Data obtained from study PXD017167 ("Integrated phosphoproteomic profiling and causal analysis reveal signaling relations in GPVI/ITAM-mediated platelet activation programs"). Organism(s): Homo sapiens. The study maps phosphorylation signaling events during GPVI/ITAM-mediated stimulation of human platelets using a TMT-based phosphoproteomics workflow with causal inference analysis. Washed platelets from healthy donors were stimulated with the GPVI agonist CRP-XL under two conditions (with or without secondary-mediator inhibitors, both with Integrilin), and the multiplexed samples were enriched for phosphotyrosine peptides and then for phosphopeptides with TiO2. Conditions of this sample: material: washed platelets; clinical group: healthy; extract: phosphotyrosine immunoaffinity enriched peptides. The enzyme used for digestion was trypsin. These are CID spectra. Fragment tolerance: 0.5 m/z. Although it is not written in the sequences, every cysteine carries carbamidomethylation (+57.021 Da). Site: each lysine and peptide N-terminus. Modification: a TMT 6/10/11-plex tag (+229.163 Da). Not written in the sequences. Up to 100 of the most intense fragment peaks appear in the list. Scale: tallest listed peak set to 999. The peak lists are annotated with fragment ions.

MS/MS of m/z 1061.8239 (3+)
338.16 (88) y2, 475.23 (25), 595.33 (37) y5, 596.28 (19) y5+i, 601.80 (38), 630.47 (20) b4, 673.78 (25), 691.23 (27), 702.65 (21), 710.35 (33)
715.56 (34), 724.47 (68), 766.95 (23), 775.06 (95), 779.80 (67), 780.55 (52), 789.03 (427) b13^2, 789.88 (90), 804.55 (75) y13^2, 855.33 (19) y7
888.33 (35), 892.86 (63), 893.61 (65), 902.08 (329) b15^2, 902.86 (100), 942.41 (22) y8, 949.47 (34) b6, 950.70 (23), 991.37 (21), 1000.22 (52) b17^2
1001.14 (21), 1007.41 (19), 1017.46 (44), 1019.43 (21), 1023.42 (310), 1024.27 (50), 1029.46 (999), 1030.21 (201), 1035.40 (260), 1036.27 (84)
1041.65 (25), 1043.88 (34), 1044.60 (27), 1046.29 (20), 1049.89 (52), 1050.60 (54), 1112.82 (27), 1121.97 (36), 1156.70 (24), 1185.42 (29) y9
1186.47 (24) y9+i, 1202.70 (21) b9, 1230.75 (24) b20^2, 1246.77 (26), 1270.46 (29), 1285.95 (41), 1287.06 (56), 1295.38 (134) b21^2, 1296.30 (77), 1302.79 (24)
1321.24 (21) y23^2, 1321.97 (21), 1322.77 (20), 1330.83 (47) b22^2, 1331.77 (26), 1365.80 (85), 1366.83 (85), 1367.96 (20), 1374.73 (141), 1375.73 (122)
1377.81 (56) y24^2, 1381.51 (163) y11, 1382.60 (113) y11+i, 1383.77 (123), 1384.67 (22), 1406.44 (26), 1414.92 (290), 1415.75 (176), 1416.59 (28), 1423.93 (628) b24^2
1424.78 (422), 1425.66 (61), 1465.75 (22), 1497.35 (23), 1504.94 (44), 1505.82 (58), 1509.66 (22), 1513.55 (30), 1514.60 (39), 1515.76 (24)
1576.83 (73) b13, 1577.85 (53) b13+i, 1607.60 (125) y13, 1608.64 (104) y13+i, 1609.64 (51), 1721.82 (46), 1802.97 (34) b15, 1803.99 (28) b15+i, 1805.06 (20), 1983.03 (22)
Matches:
1) AELSYRGPVSGTEPEPVY(ph)SMEAADYR - 70%
2) AELSYRGPVSGTEPEPVYS(ph)MEAADYR - 30%
These differ only in where the modification sits.
Protein's organism: Homo sapiens